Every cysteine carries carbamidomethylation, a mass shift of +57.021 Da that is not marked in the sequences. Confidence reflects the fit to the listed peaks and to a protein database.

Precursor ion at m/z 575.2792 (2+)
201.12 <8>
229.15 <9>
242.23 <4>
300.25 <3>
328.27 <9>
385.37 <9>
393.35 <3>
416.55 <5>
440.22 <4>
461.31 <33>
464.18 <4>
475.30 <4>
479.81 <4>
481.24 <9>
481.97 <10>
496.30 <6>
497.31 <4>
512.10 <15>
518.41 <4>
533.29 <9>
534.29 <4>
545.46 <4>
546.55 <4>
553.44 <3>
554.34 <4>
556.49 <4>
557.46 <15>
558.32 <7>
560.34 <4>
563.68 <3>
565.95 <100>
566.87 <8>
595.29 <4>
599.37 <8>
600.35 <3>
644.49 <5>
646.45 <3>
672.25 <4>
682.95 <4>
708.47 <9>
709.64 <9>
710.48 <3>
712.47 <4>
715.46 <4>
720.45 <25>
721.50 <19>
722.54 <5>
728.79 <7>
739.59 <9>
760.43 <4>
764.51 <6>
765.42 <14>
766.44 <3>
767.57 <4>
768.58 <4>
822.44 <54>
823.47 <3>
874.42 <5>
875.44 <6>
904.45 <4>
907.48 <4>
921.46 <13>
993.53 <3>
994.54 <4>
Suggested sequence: DLVGGDEAFAR (confidence 99%)
Modified residues: none; Calculated mass: 1148.5462 Da; Mass error: -2.0 ppm; Stretches of unproven order: D1-L2, E7-A8, F9-R11
Explained peaks:
y3	393.35
y6	708.47
y7	765.42
y8	822.44
y9	921.46
y9^2	461.31
b2	229.15
b3	328.27
b4	385.37
b6	557.46
a2	201.12
a3	300.25
precursor-H2O^2	565.95
b6+i	558.32
y7+i	766.44
y8+i	823.47

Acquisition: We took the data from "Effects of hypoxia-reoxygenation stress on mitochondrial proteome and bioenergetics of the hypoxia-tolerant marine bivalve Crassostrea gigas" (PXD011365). The sample comes from Magallana gigas. Experimental condition: material: gill mitochondria; extract: phosphoprotein-enriched mitochondrial proteins. Digestion enzyme: trypsin. Fragment masses are of low resolution, good to about 0.5 m/z.